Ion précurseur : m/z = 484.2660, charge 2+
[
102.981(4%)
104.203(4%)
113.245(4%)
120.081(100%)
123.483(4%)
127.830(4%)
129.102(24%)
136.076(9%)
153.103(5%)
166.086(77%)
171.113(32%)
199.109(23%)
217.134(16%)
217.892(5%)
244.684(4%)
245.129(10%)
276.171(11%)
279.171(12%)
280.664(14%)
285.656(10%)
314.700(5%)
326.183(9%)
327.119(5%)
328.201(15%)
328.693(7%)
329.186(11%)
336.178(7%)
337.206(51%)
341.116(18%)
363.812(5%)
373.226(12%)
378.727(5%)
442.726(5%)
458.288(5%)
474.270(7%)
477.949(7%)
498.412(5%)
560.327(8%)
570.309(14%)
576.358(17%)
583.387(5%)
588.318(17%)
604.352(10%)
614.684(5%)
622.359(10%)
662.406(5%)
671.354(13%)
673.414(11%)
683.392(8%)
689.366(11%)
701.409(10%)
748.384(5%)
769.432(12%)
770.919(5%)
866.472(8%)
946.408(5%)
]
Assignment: TPFKGGTLF (prob. 99%)
PTMs: none; Theoretical neutral mass: 966.5175 Da; Matched intensity: 58%; Cleavages seen: 7 of 8; Protein's organism: Homo sapiens
Identified fragments:
120.081: imm F
166.086: y(1)
171.113: a(2)
199.109: b(2)
217.134: int PF-28
245.129: int PF
276.171: int FK
279.171: y(2)
285.656: b(6)-18(2+)
329.186: int GGTL
336.178: b(7)-18(2+)
373.226: int PFK
474.270: b(4)
570.309: b(6)-18
588.318: b(6)
604.352: y(6)-18
622.359: y(6)
671.354: b(7)-18
689.366: b(7)
769.432: y(7)
866.472: y(8)

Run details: Organism(s): Homo sapiens. The study profiles HLA class I and class II (HLA-DR) ligandomes of primary acute myeloid leukemia tumor samples and two AML cell lines to look for endogenous neoantigens from recurrent shared mutations such as NPM1. Thirteen patient PBMC samples were each measured three times with complementary acquisition methods on an Orbitrap Elite, and the cell lines were measured on a Fusion Lumos. Sample conditions: material: peripheral blood mononuclear cells; clinical group: acute myeloid leukemia; extract: HLA-bound peptides (immunoprecipitation). Prep note: protease digestion skipped. Which fragmentation method? HCD.